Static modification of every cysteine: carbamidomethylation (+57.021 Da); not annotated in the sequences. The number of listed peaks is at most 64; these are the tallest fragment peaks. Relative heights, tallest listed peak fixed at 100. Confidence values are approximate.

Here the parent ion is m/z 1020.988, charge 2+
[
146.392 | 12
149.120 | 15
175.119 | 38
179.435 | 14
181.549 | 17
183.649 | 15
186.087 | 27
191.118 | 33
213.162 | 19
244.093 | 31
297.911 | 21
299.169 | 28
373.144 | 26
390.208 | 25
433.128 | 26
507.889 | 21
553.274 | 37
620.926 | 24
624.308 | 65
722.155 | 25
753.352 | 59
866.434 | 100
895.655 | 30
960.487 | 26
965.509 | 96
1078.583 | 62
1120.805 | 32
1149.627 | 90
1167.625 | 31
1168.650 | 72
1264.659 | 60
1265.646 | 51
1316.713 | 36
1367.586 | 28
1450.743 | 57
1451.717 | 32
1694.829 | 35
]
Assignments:
- 175.119: y1 +R
- 390.208: y3 +NT
- 553.274: y4 +Y
- 624.308: y5 +A
- 753.352: y6 +E
- 866.434: y7 +L
- 965.509: y8 +V
- 1078.583: y9 +L
- 1149.627: y10 +A
- 1264.659: y11 +D
- 1450.743: y12 +W
- 1694.829: y14 +DE
- 191.118: a2
- 213.162: internal-LV
- 244.093: internal-QD
ID: AFQDEWDALVLEAYNTR
Certainty: 99%
Modified residues: none | Chemical formula: C92H133N23O30 | Monoisotopic mass: 2039.9589 Da | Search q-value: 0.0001 | Stretches of unproven order: A1-Q3, D4-E5, N15-T16

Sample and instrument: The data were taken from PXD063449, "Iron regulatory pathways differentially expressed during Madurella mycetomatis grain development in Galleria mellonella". The sample was taken from Madurella mycetomatis. Recorded for this sample: strain: MM55; material: mycelia; treatment: iron limitation; time: 7 days; medium: iron-deplete yeast nitrogen base with glucose and glutamine, pH 6.5; extract: SDS lysate, FASP tryptic digest. The proteins were cleaved with trypsin. Spectra were recorded on Q Exactive using HCD fragmentation.